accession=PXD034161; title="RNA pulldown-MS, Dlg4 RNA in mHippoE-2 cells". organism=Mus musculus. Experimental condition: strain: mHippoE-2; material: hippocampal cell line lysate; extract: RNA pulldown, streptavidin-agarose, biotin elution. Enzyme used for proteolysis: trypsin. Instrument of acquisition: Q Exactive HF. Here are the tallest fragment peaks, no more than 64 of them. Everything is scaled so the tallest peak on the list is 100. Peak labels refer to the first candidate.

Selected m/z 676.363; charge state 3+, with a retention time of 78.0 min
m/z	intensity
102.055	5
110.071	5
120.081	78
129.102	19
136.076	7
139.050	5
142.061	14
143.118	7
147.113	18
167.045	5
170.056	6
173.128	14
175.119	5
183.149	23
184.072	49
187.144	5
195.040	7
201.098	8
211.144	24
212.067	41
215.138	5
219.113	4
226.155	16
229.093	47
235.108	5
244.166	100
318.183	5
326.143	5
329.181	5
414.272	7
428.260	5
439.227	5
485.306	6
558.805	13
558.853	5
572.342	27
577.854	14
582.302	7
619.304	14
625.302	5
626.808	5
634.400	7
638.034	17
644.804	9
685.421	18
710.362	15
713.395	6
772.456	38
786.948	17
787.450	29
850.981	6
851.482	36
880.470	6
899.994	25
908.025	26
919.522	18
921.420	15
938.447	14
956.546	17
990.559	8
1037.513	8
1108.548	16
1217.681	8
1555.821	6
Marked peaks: imm. H 110.071; imm. F 120.081; y1-H2O 129.102; imm. Y 136.076; y1 147.113; PL-CO internal 183.149; a2 201.098; PL internal 211.144; b2-NH3 212.067; AF internal 219.113; y2-H2O 226.155; b2 229.093; FS internal 235.108; y2 244.166; VAF internal 318.183; b3 326.143; ISAG internal 329.181; y4 414.272; b4 439.227; y5 485.306; y6 572.342; PLYHA internal 582.302; b12-H2O(2+) 619.304; y7 685.421; y15(2+) 713.395; y8 772.456; y18(2+) 899.994; y9 919.522; b9-NH3 921.420; b9 938.447; y10 990.559; b10 1037.513; b11 1108.548; y13 1217.681
Suggested sequence: NNPLYHAGAVAFSISAGIPK
How sure: 0.99
Calculated monoisotopic mass: 2026.0636 Da; Share of listed intensity explained: 64%; Protein match: E3 ubiquitin-protein ligase UBR5 (Ubr5, Q80TP3); Location: 532-551; Organism: Mus musculus; Residues the ladder does not order: H6-A7, G8-A9, G17-I18